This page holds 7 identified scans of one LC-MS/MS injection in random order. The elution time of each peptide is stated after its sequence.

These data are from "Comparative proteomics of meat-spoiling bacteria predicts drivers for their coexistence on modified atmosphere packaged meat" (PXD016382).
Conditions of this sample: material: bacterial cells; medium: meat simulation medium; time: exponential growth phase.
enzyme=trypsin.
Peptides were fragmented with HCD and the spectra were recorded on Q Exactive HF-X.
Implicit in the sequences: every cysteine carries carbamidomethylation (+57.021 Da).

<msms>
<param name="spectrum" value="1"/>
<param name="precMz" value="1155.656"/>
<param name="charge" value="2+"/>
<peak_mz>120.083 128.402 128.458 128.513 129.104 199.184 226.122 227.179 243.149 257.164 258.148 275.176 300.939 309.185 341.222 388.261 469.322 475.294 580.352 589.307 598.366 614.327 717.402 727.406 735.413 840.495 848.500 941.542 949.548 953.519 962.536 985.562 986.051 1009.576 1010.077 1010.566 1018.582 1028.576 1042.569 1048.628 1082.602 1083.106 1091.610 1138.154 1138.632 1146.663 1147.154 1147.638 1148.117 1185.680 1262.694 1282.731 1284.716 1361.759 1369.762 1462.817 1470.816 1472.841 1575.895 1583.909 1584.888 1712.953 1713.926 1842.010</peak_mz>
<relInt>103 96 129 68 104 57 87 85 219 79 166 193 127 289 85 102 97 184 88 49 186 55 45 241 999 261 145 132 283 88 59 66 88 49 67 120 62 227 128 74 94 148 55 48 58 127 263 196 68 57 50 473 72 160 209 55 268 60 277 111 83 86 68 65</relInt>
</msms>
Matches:
* LLNKEEITSPHVTLPYSIQK: very strong
Labelled peaks:
ion	m/z
y_1-H2O	129.104
a_2	199.184
b_2	227.179
internal-NK	243.149
y_2-H2O	257.164
y_2-NH3	258.148
y_2	275.176
b_3	341.222
y_3	388.261
b_4	469.322
y_4	475.294
b_5-H2O	580.352
internal-PYSIQ	589.307
b_5	598.366
y_6-H2O	717.402
b_6	727.406
y_6	735.413
b_7	840.495
y_7	848.500
b_8	941.542
y_8	949.548
b_17-NH3 2+	953.519
b_9-H2O	1010.566
b_9	1028.576
y_18 2+	1042.569
y_9	1048.628
b_19 2+	1082.602
b_19 2+ iso1	1083.106
y_10	1185.680
b_11	1262.694
y_11	1282.731
b_12	1361.759
y_12	1369.762
b_13	1462.817
y_13	1470.816
b_14	1575.895
y_14	1583.909
y_15	1712.953
Eluted at 46.9 min

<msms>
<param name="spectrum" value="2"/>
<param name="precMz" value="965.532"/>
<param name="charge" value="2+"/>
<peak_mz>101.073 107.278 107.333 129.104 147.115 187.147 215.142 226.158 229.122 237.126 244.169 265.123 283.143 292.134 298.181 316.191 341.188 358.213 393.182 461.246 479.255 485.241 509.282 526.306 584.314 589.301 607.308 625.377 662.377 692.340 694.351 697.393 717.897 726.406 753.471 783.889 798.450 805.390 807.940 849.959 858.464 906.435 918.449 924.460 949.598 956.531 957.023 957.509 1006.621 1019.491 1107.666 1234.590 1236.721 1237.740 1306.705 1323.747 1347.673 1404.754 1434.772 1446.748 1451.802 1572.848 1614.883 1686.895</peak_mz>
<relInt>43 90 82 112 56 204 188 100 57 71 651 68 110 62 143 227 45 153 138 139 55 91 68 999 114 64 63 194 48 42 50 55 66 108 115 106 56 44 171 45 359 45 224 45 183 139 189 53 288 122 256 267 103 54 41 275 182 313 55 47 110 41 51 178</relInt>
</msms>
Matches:
* TITYQSETGPVKVPANPK: very strong
Labelled peaks:
ion	m/z
immonium Q	101.073
y_1-H2O	129.104
y_1	147.115
a_2	187.147
b_2	215.142
y_2-H2O	226.158
internal-TY-CO	237.126
y_2	244.169
internal-TY	265.123
internal-PAN	283.143
internal-YQ	292.134
b_3-H2O	298.181
b_3	316.191
y_3-NH3	341.188
y_3	358.213
internal-TYQ	393.182
b_4-H2O	461.246
b_4	479.255
y_5-NH3	509.282
y_5	526.306
b_5-H2O	589.301
y_6	625.377
y_13 2+	662.377
b_6	694.351
y_14-NH3 2+	717.897
y_14 2+	726.406
y_7	753.471
b_7-H2O	805.390
y_15 2+	807.940
y_16 2+	858.464
b_8-H2O	906.435
y_9	949.598
parent-H2O 2+	956.531
parent-NH3 2+	957.023
y_10	1006.621
y_11	1107.666
y_12	1236.721
y_13	1323.747
b_13	1404.754
y_14-NH3	1434.772
y_14	1451.802
b_15	1572.848
y_15	1614.883
b_16	1686.895
Eluted at 37.9 min

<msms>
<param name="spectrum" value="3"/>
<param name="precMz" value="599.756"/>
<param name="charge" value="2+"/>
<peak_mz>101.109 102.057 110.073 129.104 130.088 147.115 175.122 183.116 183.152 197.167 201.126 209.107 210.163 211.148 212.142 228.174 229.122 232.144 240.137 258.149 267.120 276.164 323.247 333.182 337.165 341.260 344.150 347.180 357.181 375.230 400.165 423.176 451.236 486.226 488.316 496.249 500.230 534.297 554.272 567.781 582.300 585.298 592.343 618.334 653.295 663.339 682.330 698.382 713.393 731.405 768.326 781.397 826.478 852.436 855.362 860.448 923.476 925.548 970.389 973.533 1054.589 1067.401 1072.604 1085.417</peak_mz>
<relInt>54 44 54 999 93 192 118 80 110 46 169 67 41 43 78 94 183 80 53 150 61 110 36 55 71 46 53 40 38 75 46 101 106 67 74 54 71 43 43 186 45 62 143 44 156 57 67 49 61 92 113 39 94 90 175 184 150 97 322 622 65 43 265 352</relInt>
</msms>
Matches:
* IDDSDSDFER: very strong
Labelled peaks:
ion	m/z
immonium E	102.057
y_1	175.122
a_2	201.126
b_2	229.122
b_3	344.150
y_3	451.236
y_5	653.295
y_6	768.326
y_7	855.362
y_8	970.389
y_9-H2O	1067.401
y_9	1085.417
Likely co-fragmented peptide: M(+15.99)KAAVWYGEK [z=2] - y_1 147.115, y_3 333.182, b_3 347.180, y_4 496.249, y_5 682.330, y_6 781.397, y_7 852.436, y_8 923.476
Eluted at 32.4 min

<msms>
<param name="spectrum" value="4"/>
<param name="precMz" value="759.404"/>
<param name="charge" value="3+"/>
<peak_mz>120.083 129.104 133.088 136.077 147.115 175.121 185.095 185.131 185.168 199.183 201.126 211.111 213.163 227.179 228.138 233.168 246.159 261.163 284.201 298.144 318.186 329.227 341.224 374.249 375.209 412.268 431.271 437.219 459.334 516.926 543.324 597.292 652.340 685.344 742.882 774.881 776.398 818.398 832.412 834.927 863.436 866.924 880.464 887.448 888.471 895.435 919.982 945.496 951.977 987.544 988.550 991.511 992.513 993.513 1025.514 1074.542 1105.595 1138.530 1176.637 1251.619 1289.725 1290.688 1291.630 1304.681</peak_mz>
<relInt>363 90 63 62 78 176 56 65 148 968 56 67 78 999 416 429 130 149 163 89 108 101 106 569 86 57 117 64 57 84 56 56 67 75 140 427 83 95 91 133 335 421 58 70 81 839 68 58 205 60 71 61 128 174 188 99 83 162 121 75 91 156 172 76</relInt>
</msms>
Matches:
* LIFIGPSPEAISQM(+15.99)GTKDEAR: very strong
Labelled peaks:
ion	m/z
immonium F	120.083
y_1	175.121
internal-PS	185.095
internal-AI	185.131
a_2	199.183
internal-IS	201.126
b_2	227.179
internal-IF-CO	233.168
y_2	246.159
internal-IF	261.163
internal-PEA	298.144
internal-FIG	318.186
b_3	374.249
internal-IFIG	431.271
y_14-CH4SO 2+	742.882
y_14 2+	774.881
y_7	776.398
y_15 2+	818.398
y_16-CH4SO 2+	834.927
y_17-CH4SO 2+	863.436
y_16 2+	866.924
y_17 2+	895.435
y_18-CH4SO 2+	919.982
y_18 2+	951.977
y_19-CH4SO 2+	993.513
y_19 2+	1025.514
y_10	1138.530
y_11	1251.619
Eluted at 50.8 min

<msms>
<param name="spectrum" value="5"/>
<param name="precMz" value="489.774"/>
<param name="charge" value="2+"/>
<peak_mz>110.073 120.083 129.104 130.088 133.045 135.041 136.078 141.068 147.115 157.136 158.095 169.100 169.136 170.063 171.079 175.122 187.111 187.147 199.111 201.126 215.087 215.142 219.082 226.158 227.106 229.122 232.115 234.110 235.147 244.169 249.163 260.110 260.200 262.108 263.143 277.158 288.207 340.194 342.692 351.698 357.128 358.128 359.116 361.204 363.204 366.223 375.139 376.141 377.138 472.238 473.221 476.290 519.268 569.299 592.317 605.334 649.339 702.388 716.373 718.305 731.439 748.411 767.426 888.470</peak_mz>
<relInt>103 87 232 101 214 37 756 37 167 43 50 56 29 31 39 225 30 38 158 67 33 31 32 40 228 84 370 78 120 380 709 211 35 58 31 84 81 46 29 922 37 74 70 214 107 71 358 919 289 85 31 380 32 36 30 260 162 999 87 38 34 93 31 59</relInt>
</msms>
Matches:
* YIPEITSR: very strong
Labelled peaks:
ion	m/z
immonium Y	136.078
y_1-NH3	158.095
y_1	175.122
internal-IT-CO	187.147
internal-PE-CO	199.111
internal-IT	215.142
internal-PE	227.106
a_2	249.163
b_2	277.158
internal-IPE	340.194
y_6-H2O 2+	342.692
y_6 2+	351.698
y_3	363.204
y_4	476.290
y_5	605.334
y_6	702.388
Eluted at 39.7 min

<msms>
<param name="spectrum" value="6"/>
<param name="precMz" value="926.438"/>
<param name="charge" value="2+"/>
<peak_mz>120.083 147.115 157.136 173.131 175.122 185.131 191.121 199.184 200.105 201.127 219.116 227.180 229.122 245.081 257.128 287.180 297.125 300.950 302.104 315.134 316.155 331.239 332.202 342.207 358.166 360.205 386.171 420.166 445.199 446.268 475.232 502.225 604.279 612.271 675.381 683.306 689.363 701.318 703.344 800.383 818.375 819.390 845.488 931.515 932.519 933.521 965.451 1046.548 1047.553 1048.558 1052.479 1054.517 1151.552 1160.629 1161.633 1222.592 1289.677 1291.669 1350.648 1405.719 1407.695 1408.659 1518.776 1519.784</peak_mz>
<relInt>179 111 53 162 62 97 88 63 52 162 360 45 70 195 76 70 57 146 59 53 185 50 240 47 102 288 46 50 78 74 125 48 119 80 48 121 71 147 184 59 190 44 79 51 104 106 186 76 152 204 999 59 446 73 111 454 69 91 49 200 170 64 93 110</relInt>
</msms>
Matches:
* SLDEGQAVSFDVEDGQR: very strong
Labelled peaks:
ion	m/z
immonium F	120.083
a_2	173.131
y_1	175.122
internal-QA	200.105
b_2	201.127
internal-LD	229.122
internal-DE	245.081
internal-GQA	257.128
internal-EGQ-H2O	297.125
internal-DEG	302.104
internal-EGQ	315.134
b_3	316.155
internal-LDE	358.166
y_3	360.205
internal-EGQA	386.171
b_4	445.199
y_4	475.232
b_5	502.225
y_5	604.279
b_6-H2O	612.271
b_7-H2O	683.306
b_7	701.318
y_6	703.344
b_8	800.383
y_7	818.375
y_8	965.451
y_9	1052.479
y_10	1151.552
y_11	1222.592
y_12	1350.648
Eluted at 66.5 min

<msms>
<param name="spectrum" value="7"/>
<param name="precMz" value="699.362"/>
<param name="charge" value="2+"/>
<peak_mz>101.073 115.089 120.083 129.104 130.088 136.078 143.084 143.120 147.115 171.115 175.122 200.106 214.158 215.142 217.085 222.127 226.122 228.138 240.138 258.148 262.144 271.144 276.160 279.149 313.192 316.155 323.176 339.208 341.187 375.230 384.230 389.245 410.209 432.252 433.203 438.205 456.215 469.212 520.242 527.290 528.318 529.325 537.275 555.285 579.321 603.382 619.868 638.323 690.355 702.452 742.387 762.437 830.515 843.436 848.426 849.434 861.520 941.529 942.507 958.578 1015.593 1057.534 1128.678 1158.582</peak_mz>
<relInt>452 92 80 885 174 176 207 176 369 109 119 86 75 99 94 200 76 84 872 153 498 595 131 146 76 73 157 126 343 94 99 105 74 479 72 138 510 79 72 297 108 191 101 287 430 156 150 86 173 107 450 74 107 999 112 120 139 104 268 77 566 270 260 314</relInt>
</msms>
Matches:
* (-17.03)-QKTDVTYFGIDK: very strong
Labelled peaks:
ion	m/z
immonium Q	101.073
immonium F	120.083
y_1-H2O	129.104
y_1-NH3	130.088
immonium Y	136.078
internal-GI-CO	143.120
y_1	147.115
internal-GI	171.115
internal-TD	217.085
b_2-H2O	222.127
b_2	240.138
y_2	262.144
a_3	313.192
internal-TDV	316.155
b_3-H2O	323.176
b_3	341.187
y_3	375.230
y_4	432.252
b_4-H2O	438.205
b_4	456.215
internal-TYFG	469.212
a_5	527.290
b_5-H2O	537.275
b_5	555.285
y_5	579.321
b_6-H2O	638.323
parent-H2O 2+	690.355
y_6	742.387
y_7	843.436
y_8	942.507
y_9	1057.534
y_10	1158.582
Likely co-fragmented peptide: AAQLGQQVTLIEK [z=2] - b_2 143.084, b_3 271.144, y_2 276.160, b_4 384.230, y_3 389.245, y_5 603.382, y_6 702.452, y_7 830.515, y_9 1015.593, y_10 1128.678
Eluted at 45.9 min